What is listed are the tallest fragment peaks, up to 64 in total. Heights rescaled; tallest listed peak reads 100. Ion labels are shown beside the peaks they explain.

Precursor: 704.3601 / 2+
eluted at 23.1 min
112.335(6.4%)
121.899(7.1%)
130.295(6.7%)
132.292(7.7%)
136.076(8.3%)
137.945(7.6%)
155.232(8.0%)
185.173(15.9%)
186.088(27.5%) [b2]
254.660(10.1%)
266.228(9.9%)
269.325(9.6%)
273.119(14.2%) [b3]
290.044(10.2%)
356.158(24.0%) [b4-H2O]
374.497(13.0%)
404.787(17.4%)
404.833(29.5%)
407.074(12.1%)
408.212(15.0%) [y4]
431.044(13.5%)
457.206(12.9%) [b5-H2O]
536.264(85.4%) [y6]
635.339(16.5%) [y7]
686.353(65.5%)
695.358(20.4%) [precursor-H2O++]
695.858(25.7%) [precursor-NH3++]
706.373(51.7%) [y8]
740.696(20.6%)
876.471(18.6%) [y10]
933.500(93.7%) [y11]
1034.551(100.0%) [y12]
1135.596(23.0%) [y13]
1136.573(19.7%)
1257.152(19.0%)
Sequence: ANSTTGGIAVGASSSK - very strong, 99%
Molecular formula: C56H98N18O24
Calculated monoisotopic mass: 1406.7001 Da
Mass error: +3.9 ppm
From protein: Transmembrane and coiled-coil domains protein 1 (TMCC1, O94876)
Position in protein: 433-448
Taxon: Homo sapiens
Observed mass: 1406.706 Da
Order not shown by the fragments: A1-N2, G7-I8, G11-A12, S13-K16

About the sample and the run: The material is from Homo sapiens. Peptide fragmentation: HCD.